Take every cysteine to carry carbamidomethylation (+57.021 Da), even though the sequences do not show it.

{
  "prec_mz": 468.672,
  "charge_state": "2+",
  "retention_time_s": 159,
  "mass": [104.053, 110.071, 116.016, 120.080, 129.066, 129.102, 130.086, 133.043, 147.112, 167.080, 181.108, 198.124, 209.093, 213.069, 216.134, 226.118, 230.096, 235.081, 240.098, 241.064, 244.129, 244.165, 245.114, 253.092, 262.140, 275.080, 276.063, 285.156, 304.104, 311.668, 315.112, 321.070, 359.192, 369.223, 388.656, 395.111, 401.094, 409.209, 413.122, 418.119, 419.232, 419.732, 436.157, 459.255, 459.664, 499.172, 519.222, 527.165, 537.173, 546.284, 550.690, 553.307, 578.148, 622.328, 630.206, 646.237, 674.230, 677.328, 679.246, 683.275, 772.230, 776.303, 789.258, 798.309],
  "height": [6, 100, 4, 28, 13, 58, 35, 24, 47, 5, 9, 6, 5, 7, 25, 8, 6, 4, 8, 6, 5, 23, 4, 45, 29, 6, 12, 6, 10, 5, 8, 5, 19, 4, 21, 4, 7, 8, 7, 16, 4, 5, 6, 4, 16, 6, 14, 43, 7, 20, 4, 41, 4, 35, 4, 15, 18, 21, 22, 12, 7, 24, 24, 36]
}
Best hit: CPCCPDK, probability 99%
Modifications: only the fixed ones; Calculated mass: 935.3299 Da; Matched intensity: 34%; Backbone bonds with an ion: 6 of 6; Observed mass: 935.329 Da; Order taken from the database: none
Peaks accounted for: y1 at 147.112, y2 at 262.140, y3 at 359.192, y4 at 519.222, y5 at 679.246, y6 at 776.303, y6²⁺ at 388.656, b3 at 418.119, b4 at 578.148, y1-H2O at 129.102, y1-NH3 at 130.086, y2-H2O at 244.129, y2-NH3 at 245.114, b6-H2O at 772.230, a1 at 133.043, a2 at 230.096, precursor-H2O²⁺ at 459.664
Looks chimeric with: HDCNFDK/2 at m/z 468.19, with b2 at 253.092, y3 at 409.209, b3 at 413.122, b4 at 527.165, b5 at 674.230, y5 at 683.275, b6 at 789.258, y6 at 798.309

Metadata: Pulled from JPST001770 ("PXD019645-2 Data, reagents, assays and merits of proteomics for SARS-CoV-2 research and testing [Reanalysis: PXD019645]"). The proteins underwent trypsin digestion. The instrument used was Orbitrap Fusion Lumos.